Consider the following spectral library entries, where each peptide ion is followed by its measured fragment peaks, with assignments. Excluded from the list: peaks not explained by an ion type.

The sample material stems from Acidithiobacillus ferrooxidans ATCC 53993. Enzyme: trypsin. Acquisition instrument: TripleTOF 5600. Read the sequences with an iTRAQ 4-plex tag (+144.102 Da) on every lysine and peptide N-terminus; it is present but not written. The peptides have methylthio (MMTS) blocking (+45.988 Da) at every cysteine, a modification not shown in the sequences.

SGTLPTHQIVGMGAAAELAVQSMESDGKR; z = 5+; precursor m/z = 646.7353
• mz 175.121 abund 227 y1
• mz 362.210 abund 154 a3
• mz 372.198 abund 208 b3-18
• mz 390.209 abund 194 b3
• mz 464.220 abund 187 int. PTHQ
• mz 485.279 abund 221 b4-18
• mz 487.306 abund 162 y3-17
• mz 503.292 abund 348 b4
• mz 504.330 abund 531 y3
• mz 540.292 abund 392 b9^2
• mz 591.290 abund 214 y9^2
• mz 618.343 abund 560 b11^2
• mz 683.376 abund 366 b6-18
• mz 701.387 abund 339 b6
• mz 706.383 abund 219 y5
• mz 712.364 abund 339 b13^2
• mz 820.445 abund 167 b7-18
• mz 835.427 abund 209 y6
• mz 838.456 abund 286 b7
• mz 966.489 abund 363 y7
• mz 966.504 abund 1000 b8
• mz 1053.498 abund 431 y8
• mz 1079.573 abund 161 b9
• mz 1163.571 abund 289 y9-18
• mz 1178.640 abund 431 b10
• mz 1181.558 abund 245 y9
• mz 1280.619 abund 239 y10
• mz 1351.668 abund 232 y11
• mz 1494.770 abund 240 b14
• mz 1565.805 abund 238 b15
Probability: 0.99

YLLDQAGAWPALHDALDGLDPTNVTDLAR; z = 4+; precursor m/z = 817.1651
• mz 136.078 abund 172 immonium Y
• mz 175.122 abund 191 y1
• mz 229.128 abund 270 y2-17
• mz 246.154 abund 157 y2
• mz 308.175 abund 415 b1
• mz 359.241 abund 701 y3
• mz 421.256 abund 349 b2
• mz 437.212 abund 160 int. ALHD
• mz 474.265 abund 215 y4
• mz 534.261 abund 319 int. PALHD
• mz 534.343 abund 450 b3
• mz 575.309 abund 610 y5
• mz 649.364 abund 1000 b4
• mz 674.372 abund 334 y6
• mz 771.403 abund 236 y7-17
• mz 777.417 abund 526 b5
• mz 788.414 abund 669 y7
• mz 848.441 abund 395 b14^2
• mz 871.458 abund 198 y8-18
• mz 889.461 abund 557 y8
• mz 905.471 abund 501 b7
• mz 968.507 abund 413 y18^2
• mz 976.517 abund 613 b8
• mz 986.515 abund 900 y9
• mz 1101.550 abund 182 y10
• mz 1162.587 abund 209 b9
Probability: 0.99

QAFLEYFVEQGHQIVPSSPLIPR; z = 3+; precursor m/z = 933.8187
• mz 110.071 abund 148 immonium H
• mz 136.078 abund 66 immonium Y
• mz 145.108 abund 89 cleaved tag
• mz 175.117 abund 70 y1
• mz 245.172 abund 70 a1
• mz 272.172 abund 138 y2
• mz 273.168 abund 176 b1
• mz 344.198 abund 80 b2
• mz 385.225 abund 91 y7^2
• mz 463.270 abund 205 a3
• mz 482.260 abund 117 int. PSSPL
• mz 491.268 abund 262 b3
• mz 595.376 abund 141 y5
• mz 604.355 abund 242 b4
• mz 733.394 abund 455 b5
• mz 769.446 abund 72 y7
• mz 797.386 abund 83 b12^2
• mz 861.404 abund 110 b13^2
• mz 866.494 abund 1000 y8
• mz 870.456 abund 81 y16-17^2
• mz 878.435 abund 69 b6-18
• mz 896.455 abund 355 b6
• mz 965.570 abund 385 y9
• mz 1015.523 abund 92 a7
• mz 1025.539 abund 84 y18-17^2
• mz 1043.525 abund 207 b7
• mz 1078.643 abund 425 y10
• mz 1189.699 abund 104 y11-17
• mz 1206.712 abund 343 y11
• mz 1271.627 abund 93 b9
• mz 1343.751 abund 94 y12
• mz 1400.791 abund 181 y13
• mz 1456.705 abund 66 b11
• mz 1528.831 abund 139 y14
• mz 1657.915 abund 115 y15
Probability: 0.99